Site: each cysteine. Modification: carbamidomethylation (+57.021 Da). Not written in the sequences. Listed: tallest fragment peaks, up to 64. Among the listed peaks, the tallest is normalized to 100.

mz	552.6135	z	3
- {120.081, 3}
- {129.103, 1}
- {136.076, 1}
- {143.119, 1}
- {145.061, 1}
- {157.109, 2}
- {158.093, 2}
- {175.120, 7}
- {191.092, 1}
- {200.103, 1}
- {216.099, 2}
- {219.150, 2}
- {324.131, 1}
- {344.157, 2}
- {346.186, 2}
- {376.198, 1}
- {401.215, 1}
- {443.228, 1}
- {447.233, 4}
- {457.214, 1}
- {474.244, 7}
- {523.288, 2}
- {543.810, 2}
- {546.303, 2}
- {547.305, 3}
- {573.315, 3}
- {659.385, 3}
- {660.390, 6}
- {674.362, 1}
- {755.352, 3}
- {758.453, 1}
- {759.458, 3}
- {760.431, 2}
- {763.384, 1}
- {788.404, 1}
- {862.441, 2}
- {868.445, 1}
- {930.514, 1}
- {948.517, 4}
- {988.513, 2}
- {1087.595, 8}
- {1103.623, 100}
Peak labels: imm F at 120.081, y1-18 at 157.109, y1-17 at 158.093, y1 at 175.120, a2 at 219.150, y3 at 346.186, y4-17 at 457.214, y4 at 474.244, y5 at 573.315, y6 at 674.362, b7 at 755.352, y7 at 788.404, b8 at 868.445
Likeliest peptide: FVAHNGEINTVQGNR
P(correct): 0.99
Mods: none; Monoisotopic mass: 1654.8176 Da; Precursor mass error: +0.7 ppm; Share of listed intensity explained: 18%; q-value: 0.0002; Protein match: Glutamate synthase (NADPH) large chain (gltB1, A0ABY3ZAX9); Observed mass: 1654.819 Da; Residues the ladder does not order: F1-E7, G13-N14

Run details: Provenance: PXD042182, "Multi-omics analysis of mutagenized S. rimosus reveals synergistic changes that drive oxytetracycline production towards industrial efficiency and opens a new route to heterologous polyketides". In terms of species, the sample is from Streptomyces rimosus subsp. rimosus. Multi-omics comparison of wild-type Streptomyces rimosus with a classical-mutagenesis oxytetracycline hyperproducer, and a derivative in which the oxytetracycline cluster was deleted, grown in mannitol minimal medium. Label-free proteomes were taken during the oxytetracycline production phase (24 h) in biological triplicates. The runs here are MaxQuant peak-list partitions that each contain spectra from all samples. Recorded for this sample: material: cells. Cleavage enzyme: trypsin. Spectra were acquired on Q Exactive HF. The software merged each recognised isotope cluster into one peak at charge 1.